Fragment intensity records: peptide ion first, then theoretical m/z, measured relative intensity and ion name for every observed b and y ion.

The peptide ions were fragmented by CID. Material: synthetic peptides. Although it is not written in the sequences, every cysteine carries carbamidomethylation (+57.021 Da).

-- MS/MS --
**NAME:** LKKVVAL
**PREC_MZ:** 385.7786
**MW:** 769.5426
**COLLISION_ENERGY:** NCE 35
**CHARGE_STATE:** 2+
        mass         Int.        label
    132.1019          110          y_1
    203.1390          100          y_2
    242.1863           70          b_2
    284.7127           30        b_5++
    302.2074           20          y_3
    320.2312          180        b_6++
    329.2365          999        y_6++
    370.2813           50          b_3
    401.2758           20          y_4
    469.3497           50          b_4
    529.3708          280          y_5
    568.4181          120          b_5
    639.4552          160          b_6
    657.4658          100          y_6

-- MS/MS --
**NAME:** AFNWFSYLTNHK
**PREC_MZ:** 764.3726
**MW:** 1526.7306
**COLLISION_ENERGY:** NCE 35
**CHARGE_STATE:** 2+
        mass         Int.        label
    219.1128           10          b_2
    284.1717           50          y_2
    333.1557          140          b_3
    398.2146           90          y_3
    499.2623          260          y_4
    505.2587           10        y_8++
    519.2350          170          b_4
    598.2984           80        y_9++
    612.3464          240          y_5
    655.3198          689       y_10++
    666.3035          130          b_5
    691.3198           20       b_11++
    728.8541          100       y_11++
    753.3355           30          b_6
    775.4097          250          y_6
    862.4418          949          y_7
    916.3988           40          b_7
   1009.5101          999          y_8
   1029.4829           50          b_8
   1130.5305           40          b_9
   1195.5895          280          y_9
   1244.5735           10         b_10
   1309.6324           90         y_10
   1381.6324           60         b_11

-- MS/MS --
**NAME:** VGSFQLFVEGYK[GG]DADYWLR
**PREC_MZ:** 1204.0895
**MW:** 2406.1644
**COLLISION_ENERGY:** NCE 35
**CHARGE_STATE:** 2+
        mass         Int.        label
    474.2823          160          y_3
    519.2562           40          b_5
    632.3402           60          b_6
    637.3456          450          y_4
    735.3748           20       b_12++
    752.3726          160          y_5
    765.3546           10       y_11++
    779.4086          110          b_7
    823.4097          320          y_6
    878.4771          110          b_8
    888.4230           20       y_13++
    938.4366          380          y_7
    944.9650           30       y_14++
   1007.5197          130          b_9
   1008.9943           80       y_15++
   1060.4916           10       b_17++
   1064.5411           40         b_10
   1082.5286           60       y_16++
   1117.0337           10       b_18++
   1126.0446           60       y_17++
   1154.5553           30       y_18++
   1180.5746          350          y_8
   1227.6045           60         b_11
   1343.6378          200          y_9
   1400.6593          999         y_10
   1469.7423          120         b_12
   1529.7019          849         y_11
   1584.7693          120         b_13
   1628.7704          539         y_12
   1655.8064           70         b_14
   1770.8334          150         b_15
   1775.8387          410         y_13
   1888.9229          130         y_14
   1933.8967           50         b_16

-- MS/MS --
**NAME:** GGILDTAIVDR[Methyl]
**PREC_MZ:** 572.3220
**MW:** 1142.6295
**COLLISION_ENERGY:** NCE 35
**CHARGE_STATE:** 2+
        mass         Int.        label
    189.1346           60          y_1
    228.1343          270          b_3
    304.1616          290          y_2
    341.2183          270          b_4
    403.2299          639          y_3
    456.2453          220          b_5
    458.7585           90        y_8++
    515.3006           90        y_9++
    516.3140          789          y_4
    543.8113           10       y_10++
    557.2930          300          b_6
    587.3511          450          y_5
    628.3301          480          b_7
    688.3988          440          y_6
    741.4141          420          b_8
    803.4258          999          y_7
    840.4825          260          b_9
    916.5098          410          y_8
    955.5095           60         b_10

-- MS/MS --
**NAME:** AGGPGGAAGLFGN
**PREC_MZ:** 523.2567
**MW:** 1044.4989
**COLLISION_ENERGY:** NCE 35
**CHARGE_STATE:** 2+
        mass         Int.        label
    186.0873           30          b_3
    190.0822          160          y_2
    283.1401           10          b_4
    337.1506          789          y_3
    340.1616          120          b_5
    397.1830          110          b_6
    450.2347          260          y_4
    468.2201          400          b_7
    507.2562          689          y_5
    539.2573          500          b_8
    578.2933          500          y_6
    596.2787          130          b_9
    649.3304          130          y_7
    706.3519          160          y_8
    709.3628          999         b_10
    763.3734           20          y_9
    856.4312          599         b_11
    860.4261          100         y_10
    913.4526          210         b_12
    917.4476           30         y_11

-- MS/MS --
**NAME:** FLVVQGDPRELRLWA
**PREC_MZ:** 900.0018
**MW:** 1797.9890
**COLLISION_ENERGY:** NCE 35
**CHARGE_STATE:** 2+
        mass         Int.        label
    261.1598           20          b_2
    360.2282           60          b_3
    389.2183           10          y_3
    459.2966           50          b_4
    520.8036          799        y_8++
    545.3195           20          y_4
    571.3036           20       b_10++
    587.3552           70          b_5
    644.3766           20          b_6
    658.4035          120          y_5
    670.8571           20       y_11++
    705.8962           50       b_12++
    720.3913           50       y_12++
    759.4036          220          b_7
    762.4383           20       b_13++
    769.9255           70       y_13++
    787.4461           70          y_6
    826.4676           40       y_14++
    855.4779          160       b_14++
    856.4564          110          b_8
   1012.5574           10          b_9
   1040.6000          999          y_8
   1141.6000           80         b_10
   1254.6841           20         b_11

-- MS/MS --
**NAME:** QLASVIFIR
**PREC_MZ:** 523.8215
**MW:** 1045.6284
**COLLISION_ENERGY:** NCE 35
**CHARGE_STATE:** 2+
        mass         Int.        label
    175.1190          110          y_1
    242.1499          120          b_2
    288.2030          200          y_2
    313.1870           70          b_3
    324.2156           10        y_5++
    367.7316           20        y_6++
    400.2191           50          b_4
    403.2502           60        y_7++
    435.2714          829          y_3
    459.7922          100        y_8++
    499.2875           80          b_5
    548.3555          999          y_4
    612.3715           40          b_6
    647.4239          320          y_5
    734.4559          260          y_6
    759.4399           30          b_7
    805.4930          430          y_7
    872.5240           20          b_8
    918.5771           30          y_8

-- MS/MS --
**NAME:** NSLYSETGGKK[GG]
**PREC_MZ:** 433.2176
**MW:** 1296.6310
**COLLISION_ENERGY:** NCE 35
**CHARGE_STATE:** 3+
        mass         Int.        label
    202.0822          120          b_2
    223.6397           10        y_3++
    252.1505           30        y_4++
    261.1557           70          y_1
    302.6743          130        y_5++
    315.1663          220          b_3
    367.1956           20        y_6++
    389.2507          210          y_2
    410.7116          160        y_7++
    446.2722           50          y_3
    478.2296           50          b_4
    492.2433          999        y_8++
    503.2936          150          y_4
    548.7853          509        y_9++
    565.2617           10          b_5
    592.3013          310       y_10++
    604.3413           90          y_5
    694.3043           20          b_6
    733.3839           20          y_6
    820.4159           20          y_7

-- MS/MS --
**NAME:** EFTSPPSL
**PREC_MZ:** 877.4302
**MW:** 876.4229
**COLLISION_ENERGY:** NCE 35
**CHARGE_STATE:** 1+
        mass         Int.        label
    316.1867           60          y_3
    413.2395          999          y_4
    500.2715          110          y_5
    562.2507           20          b_5
    601.3192           60          y_6
    746.3356           70          b_7

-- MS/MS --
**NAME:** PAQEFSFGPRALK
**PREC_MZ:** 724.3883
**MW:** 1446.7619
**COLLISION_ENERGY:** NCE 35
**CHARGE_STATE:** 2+
        mass         Int.        label
    260.1969           35          y_2
    297.1557          341          b_3
    331.2340           59          y_3
    394.7425           12        y_7++
    426.1983          364          b_4
    438.2585           35        y_8++
    487.3351           59          y_4
    511.7927           71        y_9++
    559.2749          165       b_10++
    573.2667          247          b_5
    576.3140           82       y_10++
    584.3879          353          y_5
    594.7935          259       b_11++
    640.3433          611       y_11++
    641.4093          999          y_6
    651.3355          458       b_12++
    660.2988          776          b_6
    675.8619          411       y_12++
    788.4777          494          y_7
    807.3672          106          b_7
    864.3887           82          b_8
    875.5098          858          y_8
    961.4414           12          b_9
   1022.5782          811          y_9
   1117.5425          118         b_10
   1151.6207          400         y_10
   1188.5796           94         b_11
   1279.6793          106         y_11
   1301.6637          294         b_12
   1350.7164           47         y_12

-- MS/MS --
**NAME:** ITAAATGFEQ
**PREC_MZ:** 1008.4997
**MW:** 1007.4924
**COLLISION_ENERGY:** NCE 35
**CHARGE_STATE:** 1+
        mass         Int.        label
    357.2133           44          b_4
    423.1874           29          y_3
    428.2504           29          b_5
    480.2089           73          y_4
    529.2980           88          b_6
    581.2566          543          y_5
    586.3195           88          b_7
    652.2937          558          y_6
    723.3308          309          y_7
    733.3879          764          b_8
    794.3679          353          y_8
    862.4305          999          b_9
    895.4156           44          y_9

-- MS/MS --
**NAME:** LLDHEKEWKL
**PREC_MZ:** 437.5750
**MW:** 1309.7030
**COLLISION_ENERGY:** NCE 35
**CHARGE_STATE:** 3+
        mass         Int.        label
    132.1019           30          y_1
    227.1754          100          b_2
    260.1969           20          y_2
    342.2024           30          b_3
    352.2105           20        y_5++
    368.7030           30        b_6++
    416.7318           50        y_6++
    446.2762           40          y_3
    479.2613           10          b_4
    485.2613          190        y_7++
    526.2640           20        b_8++
    542.7747          819        y_8++
    575.3188           30          y_4
    590.3115          390        b_9++
    599.3168          999        y_9++
    608.3038           10          b_5
    703.4138           10          y_5
    736.3988           10          b_6